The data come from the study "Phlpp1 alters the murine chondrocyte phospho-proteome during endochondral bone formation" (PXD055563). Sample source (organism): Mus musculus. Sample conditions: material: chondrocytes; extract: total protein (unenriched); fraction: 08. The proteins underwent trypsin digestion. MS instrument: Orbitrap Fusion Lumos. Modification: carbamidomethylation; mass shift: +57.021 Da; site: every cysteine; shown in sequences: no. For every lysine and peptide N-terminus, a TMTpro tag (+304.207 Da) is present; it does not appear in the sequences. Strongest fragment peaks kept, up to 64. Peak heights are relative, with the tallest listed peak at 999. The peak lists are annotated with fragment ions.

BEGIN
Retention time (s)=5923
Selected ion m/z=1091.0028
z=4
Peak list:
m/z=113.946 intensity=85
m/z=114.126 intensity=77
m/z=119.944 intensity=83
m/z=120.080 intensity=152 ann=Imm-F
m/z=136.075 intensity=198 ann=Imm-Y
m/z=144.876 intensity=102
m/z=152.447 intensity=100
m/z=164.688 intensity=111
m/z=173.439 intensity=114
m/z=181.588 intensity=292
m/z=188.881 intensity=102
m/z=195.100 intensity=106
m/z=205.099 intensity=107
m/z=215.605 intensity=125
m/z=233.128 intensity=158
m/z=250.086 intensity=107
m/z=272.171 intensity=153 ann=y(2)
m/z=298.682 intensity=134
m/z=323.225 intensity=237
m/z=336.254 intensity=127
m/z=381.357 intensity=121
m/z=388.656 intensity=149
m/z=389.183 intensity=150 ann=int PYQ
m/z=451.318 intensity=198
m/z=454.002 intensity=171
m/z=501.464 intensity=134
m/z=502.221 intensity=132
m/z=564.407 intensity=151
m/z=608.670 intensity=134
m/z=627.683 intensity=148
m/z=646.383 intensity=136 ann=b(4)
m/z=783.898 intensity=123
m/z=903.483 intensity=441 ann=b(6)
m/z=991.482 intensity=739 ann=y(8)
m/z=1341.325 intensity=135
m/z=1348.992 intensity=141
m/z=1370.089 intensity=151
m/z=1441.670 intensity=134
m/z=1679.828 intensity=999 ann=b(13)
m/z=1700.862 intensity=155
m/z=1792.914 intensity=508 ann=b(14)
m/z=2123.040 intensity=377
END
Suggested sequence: AAQAQEPHIDEANIVDDFQDYNYGTMEPYQTETPR (60%) / something unlisted (40%)
Neutral mass: 4359.982 Da